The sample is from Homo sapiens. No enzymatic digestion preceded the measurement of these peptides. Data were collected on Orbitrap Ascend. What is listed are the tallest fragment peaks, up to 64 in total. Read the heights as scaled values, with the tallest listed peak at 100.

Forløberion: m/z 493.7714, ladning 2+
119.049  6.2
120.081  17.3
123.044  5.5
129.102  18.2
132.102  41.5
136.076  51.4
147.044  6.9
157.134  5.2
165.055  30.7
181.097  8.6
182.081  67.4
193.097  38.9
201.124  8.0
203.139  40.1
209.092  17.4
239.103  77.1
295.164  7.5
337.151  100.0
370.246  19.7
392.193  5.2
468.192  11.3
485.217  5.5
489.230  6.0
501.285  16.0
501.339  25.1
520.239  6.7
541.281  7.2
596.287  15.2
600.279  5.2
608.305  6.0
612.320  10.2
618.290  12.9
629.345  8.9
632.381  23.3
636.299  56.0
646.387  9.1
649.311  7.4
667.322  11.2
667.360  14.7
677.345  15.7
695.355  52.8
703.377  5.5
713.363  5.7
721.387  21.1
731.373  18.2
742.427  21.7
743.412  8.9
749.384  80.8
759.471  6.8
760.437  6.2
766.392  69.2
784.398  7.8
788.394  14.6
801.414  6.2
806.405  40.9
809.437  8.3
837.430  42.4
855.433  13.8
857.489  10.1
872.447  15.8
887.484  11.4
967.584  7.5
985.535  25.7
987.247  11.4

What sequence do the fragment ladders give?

For precursor m/z 493.7714 and charge 2+: neutral mass 985.528 Da.

y ladder (C-terminus first), start = water + proton (19.018):
y1 132.102: +113.084 = L/I
y2 203.139: +71.037 = A
y? 501.339: +298.200 = an open gap
y? 632.381: +131.042 = M
y? 760.437: +128.056 = Q
y? 857.489: +97.052 = P
Delta mass, final y ion to intact peptide (MH+): 129.05 = E

b-ion series, N-terminus onward, starting at 1.007 (a proton):
b? 713.363: +712.356 = an open gap
b? 784.398: +71.035 = A
b? 855.433: +71.035 = A
MH+ less water exceeds the last b ion by 113.09, corresponding to L/I

Joining the ladders at b 713.363 and y 501.339: 227.16 = possibly K + V (order not shown)

The steps fix EPQM[227.16 Da]AAL, where a mass stands for residues that they leave open. I and L are not distinguished.

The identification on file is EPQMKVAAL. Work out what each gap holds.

227.16 = KV (calculated 227.163)
Calculated mass 985.527 Da; observed 985.528 Da.

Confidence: 99%
Fragment ions: 132.102: y(1), 203.139: y(2), 209.092: b(2)-H2O, 337.151: b(3)-H2O, 370.246: int(KVAA), 468.192: b(4)-H2O, 501.339: y(5), 596.287: b(5)-H2O, 632.381: y(6), 695.355: b(6)-H2O, 713.363: b(6), 743.412: y(7)-NH3, 760.437: y(7), 766.392: b(7)-H2O, 784.398: b(7), 837.430: b(8)-H2O, 855.433: b(8), 857.489: y(8)
Probable co-eluting peptide: KTDGSFIGY [z=2] - 182.081: y(1), 239.103: y(2), 489.230: b(5), 636.299: b(6), 749.384: b(7), 806.405: b(8)